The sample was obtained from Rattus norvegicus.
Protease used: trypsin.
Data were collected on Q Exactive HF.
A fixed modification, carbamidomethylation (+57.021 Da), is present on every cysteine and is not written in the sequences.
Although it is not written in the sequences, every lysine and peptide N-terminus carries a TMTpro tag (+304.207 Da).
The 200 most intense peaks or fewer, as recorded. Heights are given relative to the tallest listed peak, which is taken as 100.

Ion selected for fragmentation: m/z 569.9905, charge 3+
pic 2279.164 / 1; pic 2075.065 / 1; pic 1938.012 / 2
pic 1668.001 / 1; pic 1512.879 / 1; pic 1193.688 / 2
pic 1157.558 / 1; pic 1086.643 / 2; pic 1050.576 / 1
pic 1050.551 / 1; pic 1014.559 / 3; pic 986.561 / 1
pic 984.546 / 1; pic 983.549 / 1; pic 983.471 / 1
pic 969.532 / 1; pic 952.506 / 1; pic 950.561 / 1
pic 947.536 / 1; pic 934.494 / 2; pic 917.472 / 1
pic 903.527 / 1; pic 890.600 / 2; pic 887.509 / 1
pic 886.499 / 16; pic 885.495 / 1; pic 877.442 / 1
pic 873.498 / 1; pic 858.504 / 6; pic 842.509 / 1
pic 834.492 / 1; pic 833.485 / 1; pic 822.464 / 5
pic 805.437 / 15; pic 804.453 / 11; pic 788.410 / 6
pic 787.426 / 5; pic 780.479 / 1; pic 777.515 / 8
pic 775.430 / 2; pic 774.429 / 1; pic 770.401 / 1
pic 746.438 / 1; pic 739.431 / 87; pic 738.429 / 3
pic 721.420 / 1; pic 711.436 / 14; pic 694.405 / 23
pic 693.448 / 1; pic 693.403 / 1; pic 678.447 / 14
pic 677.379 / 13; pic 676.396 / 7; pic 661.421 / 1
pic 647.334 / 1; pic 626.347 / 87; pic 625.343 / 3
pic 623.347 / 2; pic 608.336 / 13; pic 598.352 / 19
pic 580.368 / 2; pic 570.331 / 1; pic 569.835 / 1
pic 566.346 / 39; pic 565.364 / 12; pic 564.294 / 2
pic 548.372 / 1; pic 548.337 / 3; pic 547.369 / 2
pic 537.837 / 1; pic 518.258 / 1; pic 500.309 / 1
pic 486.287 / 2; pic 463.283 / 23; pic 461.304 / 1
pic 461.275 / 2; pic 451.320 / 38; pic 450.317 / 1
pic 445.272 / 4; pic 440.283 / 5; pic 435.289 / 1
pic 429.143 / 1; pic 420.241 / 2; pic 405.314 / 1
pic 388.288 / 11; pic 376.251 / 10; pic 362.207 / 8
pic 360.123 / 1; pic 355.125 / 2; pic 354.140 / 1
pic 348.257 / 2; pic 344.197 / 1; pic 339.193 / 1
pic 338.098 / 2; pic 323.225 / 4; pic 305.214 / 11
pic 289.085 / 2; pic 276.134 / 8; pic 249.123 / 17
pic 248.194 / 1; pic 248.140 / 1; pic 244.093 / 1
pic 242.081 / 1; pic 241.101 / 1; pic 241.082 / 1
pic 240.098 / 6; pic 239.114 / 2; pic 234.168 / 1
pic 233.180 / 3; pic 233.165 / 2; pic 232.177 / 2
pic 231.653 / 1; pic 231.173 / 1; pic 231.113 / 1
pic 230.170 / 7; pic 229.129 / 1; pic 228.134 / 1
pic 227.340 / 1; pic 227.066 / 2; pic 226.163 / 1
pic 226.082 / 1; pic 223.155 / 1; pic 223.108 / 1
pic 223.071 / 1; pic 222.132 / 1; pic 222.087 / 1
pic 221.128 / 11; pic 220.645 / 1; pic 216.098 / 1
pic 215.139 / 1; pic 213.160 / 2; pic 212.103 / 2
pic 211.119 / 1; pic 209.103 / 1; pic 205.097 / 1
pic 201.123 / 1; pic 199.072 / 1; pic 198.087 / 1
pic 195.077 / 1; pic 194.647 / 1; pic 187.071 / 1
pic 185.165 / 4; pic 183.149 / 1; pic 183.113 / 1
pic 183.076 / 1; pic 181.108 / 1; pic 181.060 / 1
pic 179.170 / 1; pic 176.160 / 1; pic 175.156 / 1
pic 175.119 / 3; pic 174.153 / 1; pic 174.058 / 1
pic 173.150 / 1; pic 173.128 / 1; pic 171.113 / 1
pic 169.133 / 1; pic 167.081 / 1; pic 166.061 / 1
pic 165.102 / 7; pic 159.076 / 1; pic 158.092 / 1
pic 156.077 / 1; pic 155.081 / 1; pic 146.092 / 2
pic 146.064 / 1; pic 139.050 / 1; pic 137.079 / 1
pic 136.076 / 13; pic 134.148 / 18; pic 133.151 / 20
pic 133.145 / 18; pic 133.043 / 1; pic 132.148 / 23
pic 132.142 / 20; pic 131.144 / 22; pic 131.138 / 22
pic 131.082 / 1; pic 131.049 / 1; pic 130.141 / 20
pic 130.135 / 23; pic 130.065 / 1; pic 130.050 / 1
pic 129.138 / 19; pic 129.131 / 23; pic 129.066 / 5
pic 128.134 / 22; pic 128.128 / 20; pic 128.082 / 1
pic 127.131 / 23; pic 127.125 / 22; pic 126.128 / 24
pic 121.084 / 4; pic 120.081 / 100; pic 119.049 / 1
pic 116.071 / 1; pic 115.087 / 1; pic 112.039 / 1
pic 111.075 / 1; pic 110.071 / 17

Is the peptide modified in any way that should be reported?
No, none.

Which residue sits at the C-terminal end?
K (lysine).

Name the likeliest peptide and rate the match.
{"ASYLFQQDK": "99%"}

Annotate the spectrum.
120.081,imm(F)
121.084,imm(F) M+1
126.128,reporter
127.125,reporter
127.131,reporter
128.128,reporter
128.134,reporter
129.131,reporter
129.138,reporter
130.135,reporter
130.141,reporter
131.138,reporter
131.144,reporter
132.142,reporter
132.148,reporter
133.145,reporter
133.151,reporter
134.148,reporter
136.076,imm(Y)
137.079,imm(Y) M+1
216.098,int QD-CO
226.163,y1++
244.093,int QD
248.140,int FQ-CO
276.134,int FQ
305.214,cleaved tag
339.193,y3-NH3++
348.257,a1
376.251,b1
435.289,a2
445.272,b2-H2O
451.320,y1
463.283,b2
548.337,y2-H2O
566.346,y2
598.352,a3
608.336,b3-H2O
623.347,y7++
626.347,b3
676.396,y3-H2O
677.379,y3-NH3
694.405,y3
711.436,a4
721.420,b4-H2O
739.431,b4
804.453,y4-H2O
805.437,y4-NH3
822.464,y4
858.504,a5
886.499,b5
887.509,b5 M+1
952.506,y5-NH3
969.532,y5
986.561,a6
1014.559,b6

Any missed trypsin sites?
The peptide contains none.

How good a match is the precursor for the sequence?
Computed m/z 569.9902, giving +0.5 ppm error.